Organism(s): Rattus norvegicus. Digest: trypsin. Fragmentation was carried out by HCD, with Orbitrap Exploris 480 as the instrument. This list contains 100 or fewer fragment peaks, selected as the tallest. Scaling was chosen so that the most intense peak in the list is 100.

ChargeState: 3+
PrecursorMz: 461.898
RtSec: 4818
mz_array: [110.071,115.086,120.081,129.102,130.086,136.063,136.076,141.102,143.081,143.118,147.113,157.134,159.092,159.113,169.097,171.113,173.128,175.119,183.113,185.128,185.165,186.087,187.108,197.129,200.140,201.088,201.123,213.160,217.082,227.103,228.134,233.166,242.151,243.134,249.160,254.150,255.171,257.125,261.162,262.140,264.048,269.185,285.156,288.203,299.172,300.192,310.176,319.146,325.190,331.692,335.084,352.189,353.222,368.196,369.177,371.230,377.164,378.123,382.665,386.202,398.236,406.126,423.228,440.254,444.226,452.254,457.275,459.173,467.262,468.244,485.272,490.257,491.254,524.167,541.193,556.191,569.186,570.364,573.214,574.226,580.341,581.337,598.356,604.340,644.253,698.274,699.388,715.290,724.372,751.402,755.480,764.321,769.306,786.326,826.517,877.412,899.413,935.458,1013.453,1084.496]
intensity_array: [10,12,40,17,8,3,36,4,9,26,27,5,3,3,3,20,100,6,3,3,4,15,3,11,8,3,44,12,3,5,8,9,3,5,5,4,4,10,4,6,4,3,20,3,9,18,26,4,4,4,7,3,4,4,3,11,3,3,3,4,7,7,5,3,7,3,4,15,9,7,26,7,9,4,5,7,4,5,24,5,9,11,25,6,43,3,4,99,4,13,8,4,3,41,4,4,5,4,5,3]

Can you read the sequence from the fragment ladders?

The precursor has m/z 461.898 and charge 3+, which gives a neutral mass of 1382.672 Da.

y ladder as read from the C-terminus, with water plus a proton (19.018) as the base:
y1 147.113: +128.095 = K
y2 310.176: +163.063 = Y
y3 459.173: +148.997 = C(+45.99)
y4 573.214: +114.041 = N
y5 644.253: +71.039 = A
y6 715.290: +71.037 = A
y7 786.326: +71.036 = A
y8 899.413: +113.087 = L/I
y9 1013.453: +114.040 = N
y10 1084.496: +71.043 = A
Interval from the last y ion to the full peptide (MH+): 299.18 = unidentified residues

Take a proton (1.007) as the start and read the b series from the N-terminus:
b2 201.123: +200.116 = tentatively L/I + S, or T + V, order unknown
b3 300.192: +99.069 = V
b4 371.230: +71.038 = A
b5 485.272: +114.042 = N
b6 598.356: +113.084 = L/I

The steps fix [200.116 Da]VANLAAANC[Methylthio]YK, where a mass stands for residues that they leave open. Each L may be isoleucine.

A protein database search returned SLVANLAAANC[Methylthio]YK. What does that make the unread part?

200.116 = SL (calculated 200.116)
Its calculated mass is 1382.669 Da, and the precursor gives 1382.672.

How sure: 0.99
Peak assignments: y1 (147.113), y2 (310.176), y3 (459.173), y4 (573.214), y5 (644.253), y6 (715.290), y7 (786.326), y8 (899.413), y9 (1013.453), y10 (1084.496), b2 (201.123), b3 (300.192), b4 (371.230), b5 (485.272), b6 (598.356), y1-18 (129.102), y1-17 (130.086), y4-17 (556.191), y7-17 (769.306), b2-18 (183.113), b4-18 (353.222), b5-18 (467.262), b5-17 (468.244), b6-18 (580.341), a2 (173.128), a5 (457.275), a6 (570.364), internal AA-28 (115.086), internal AA (143.081), internal VA-28 (143.118), internal LA-28 (157.134), internal VA (171.113), internal LA (185.128), internal LV-28 (185.165), internal AN (186.087), internal NL-28 (200.140), internal LV (213.160), internal NL (228.134), internal AAN (257.125), internal NC[Methylthio] (264.048), internal VAN (285.156), internal ANL (299.172), internal ANC[Methylthio] (335.084), imm. Y (136.076)